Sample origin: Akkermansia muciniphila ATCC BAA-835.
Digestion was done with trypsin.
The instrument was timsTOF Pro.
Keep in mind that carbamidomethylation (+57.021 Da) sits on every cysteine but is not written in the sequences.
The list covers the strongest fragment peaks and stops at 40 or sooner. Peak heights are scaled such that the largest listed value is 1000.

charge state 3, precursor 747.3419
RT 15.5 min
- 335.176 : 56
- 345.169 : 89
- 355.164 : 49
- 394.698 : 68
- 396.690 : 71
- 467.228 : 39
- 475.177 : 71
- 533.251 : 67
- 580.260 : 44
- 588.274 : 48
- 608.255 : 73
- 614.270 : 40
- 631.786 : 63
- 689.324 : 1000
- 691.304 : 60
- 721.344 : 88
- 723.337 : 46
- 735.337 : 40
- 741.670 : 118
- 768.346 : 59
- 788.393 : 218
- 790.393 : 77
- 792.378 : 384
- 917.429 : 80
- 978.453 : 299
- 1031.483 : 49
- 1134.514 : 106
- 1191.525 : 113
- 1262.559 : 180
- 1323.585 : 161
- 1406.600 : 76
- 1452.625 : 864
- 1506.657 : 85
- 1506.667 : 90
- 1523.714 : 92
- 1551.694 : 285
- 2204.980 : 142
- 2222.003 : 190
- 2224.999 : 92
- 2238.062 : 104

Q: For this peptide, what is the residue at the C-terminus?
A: Lysine, i.e. K.

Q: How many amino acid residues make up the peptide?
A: Residues: 20.

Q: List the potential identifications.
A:
- NHPCVIAWSSGNEVPEQGMK: confident

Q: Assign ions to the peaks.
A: 335.176 (y3+) | 345.169 (y6++) | 394.698 (y7++) | 396.690 (b7++) | 533.251 (b9++) | 580.260 (a5+) | 588.274 (y11++) | 608.255 (b5+) | 631.786 (y12++) | 689.324 (y6+) | 721.344 (b6+) | 741.670 (precursor-NH3+++) | 788.393 (y7+) | 792.378 (b7+) | 917.429 (y8+) | 978.453 (b8+) | 1031.483 (y9+) | 1134.514 (b10-H2O+) | 1191.525 (b11-H2O+) | 1262.559 (y12+) | 1323.585 (b12+) | 1452.625 (b13+) | 1551.694 (b14+)

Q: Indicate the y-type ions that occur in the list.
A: y3, y6, y7, y8, y9, y11 and y12.

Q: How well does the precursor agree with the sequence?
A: By calculation the m/z is 747.3456, which means an error of -5.0 ppm.